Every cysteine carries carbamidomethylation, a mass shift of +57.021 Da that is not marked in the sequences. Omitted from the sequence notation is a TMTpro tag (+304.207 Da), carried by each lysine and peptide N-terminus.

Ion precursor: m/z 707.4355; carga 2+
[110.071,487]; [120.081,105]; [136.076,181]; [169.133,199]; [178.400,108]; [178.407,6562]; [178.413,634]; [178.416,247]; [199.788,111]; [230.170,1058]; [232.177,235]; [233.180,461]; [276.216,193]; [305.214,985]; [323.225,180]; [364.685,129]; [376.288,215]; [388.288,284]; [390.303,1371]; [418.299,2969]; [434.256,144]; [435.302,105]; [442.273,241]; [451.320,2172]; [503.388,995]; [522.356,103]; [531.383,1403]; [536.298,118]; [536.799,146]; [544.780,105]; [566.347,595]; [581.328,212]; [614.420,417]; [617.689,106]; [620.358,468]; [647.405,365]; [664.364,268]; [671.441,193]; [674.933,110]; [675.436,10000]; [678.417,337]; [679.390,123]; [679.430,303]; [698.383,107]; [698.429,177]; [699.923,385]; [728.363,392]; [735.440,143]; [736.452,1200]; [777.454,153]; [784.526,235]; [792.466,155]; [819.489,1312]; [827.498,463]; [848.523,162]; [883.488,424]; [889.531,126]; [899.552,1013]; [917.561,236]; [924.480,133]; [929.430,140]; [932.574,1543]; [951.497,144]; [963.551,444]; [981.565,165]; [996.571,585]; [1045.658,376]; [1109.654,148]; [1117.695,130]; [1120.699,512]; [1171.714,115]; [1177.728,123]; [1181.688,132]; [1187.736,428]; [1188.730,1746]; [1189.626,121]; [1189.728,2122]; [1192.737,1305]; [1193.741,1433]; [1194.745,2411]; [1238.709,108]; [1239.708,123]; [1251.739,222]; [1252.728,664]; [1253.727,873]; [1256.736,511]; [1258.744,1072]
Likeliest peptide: IIM(ox)GLDK, secure
Modifications: oxidation on M3; Elemental formula: C51[13C]14H114N10[15N]4O17S; Error: +0.4 ppm; Bond coverage: 6 of 6; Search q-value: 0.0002; Source protein: Nuclear cap-binding protein subunit 2 (NCBP2, P52298); Protein positions: 69-75; Order taken from the database: none
Interpreted peaks: intact tag 305.214; a1 390.303; b1 418.299; y1 451.320; a2 503.388; b2 531.383; y2 566.347; b3-CH4SO 614.420; b4-CH4SO 671.441; precursor-CH4SO++ 675.436; b3 678.417; y3 679.430; precursor-H2O++ 698.429; b4 735.440; y4 736.452; b5-CH4SO 784.526; y5-CH4SO 819.489; b5 848.523; y5 883.488; b6-CH4SO 899.552; y6-CH4SO 932.574; b6 963.551; y6 996.571

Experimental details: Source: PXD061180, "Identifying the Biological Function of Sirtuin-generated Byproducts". Organism(s): Homo sapiens. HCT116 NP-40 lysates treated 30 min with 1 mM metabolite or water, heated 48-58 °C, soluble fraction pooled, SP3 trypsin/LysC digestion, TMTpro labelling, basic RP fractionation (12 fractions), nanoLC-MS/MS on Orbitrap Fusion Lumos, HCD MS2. Experimental condition: strain: HCT116; material: cell lysate; extract: soluble fraction after 48-58 °C heat gradient; multiplexed treatments: water control, O-acetyl-ADP-ribose, ADP-ribose, nicotinamide, NAD, AMP (1 mM each). Protein cleavage by trypsin. MS/MS on Orbitrap Fusion Lumos, fragmentation by HCD.